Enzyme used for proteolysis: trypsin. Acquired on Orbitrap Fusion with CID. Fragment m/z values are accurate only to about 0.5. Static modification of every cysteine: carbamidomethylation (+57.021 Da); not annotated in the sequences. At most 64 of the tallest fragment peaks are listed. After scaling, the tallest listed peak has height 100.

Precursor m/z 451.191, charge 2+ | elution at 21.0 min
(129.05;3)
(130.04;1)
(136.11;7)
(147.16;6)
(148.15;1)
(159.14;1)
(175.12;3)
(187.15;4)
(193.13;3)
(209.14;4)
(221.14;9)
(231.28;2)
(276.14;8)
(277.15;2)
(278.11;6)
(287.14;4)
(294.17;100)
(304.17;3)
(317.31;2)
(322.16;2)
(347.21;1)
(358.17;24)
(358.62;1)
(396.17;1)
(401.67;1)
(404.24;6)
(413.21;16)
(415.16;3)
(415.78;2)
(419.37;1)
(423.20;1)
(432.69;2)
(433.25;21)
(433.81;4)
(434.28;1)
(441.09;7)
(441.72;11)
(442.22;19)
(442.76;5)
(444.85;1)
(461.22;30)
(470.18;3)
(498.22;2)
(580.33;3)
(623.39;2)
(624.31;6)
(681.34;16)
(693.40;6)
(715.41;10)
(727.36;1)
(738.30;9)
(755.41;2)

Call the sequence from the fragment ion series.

Neutral precursor mass: 900.367 Da, from m/z 451.191 at charge 2+.

y series, read from the C-terminus, beginning at water plus a proton (19.018):
y1 175.12: +156.10 = R
y3 347.21: +172.09 = maybe A + T, or D + G; order not shown
y4 404.24: +57.03 = G
y5 461.22: +56.98 = G
y6 624.31: +163.09 = Y
y7 681.34: +57.03 = G
y8 738.30: +56.96 = G
How far from the last y ion to MH+? 163.07 = Y

b-ion ladder, read starting at the N-terminus, from a single proton (1.007):
b2 221.14: +220.13 = maybe G + Y; order not shown
b3 278.11: +56.97 = G
b4 441.09: +162.98 = Y
b5 498.22: +57.13 = G

These singly charged ions give only part of the sequence: YGGYGG<gap 172.09>R.

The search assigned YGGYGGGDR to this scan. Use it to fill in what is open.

172.09 Da is GD, whose residues add up to 172.048.
Calculated mass 900.373 Da; observed 900.367 Da.

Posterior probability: 0.99
Peak labels:
175.12,y1
193.13,a2
221.14,b2
278.11,b3
347.21,y3
404.24,y4
413.21,a4
441.09,b4
442.22,precursor-H2O^2+
461.22,y5
470.18,a5
498.22,b5
624.31,y6
681.34,y7
738.30,y8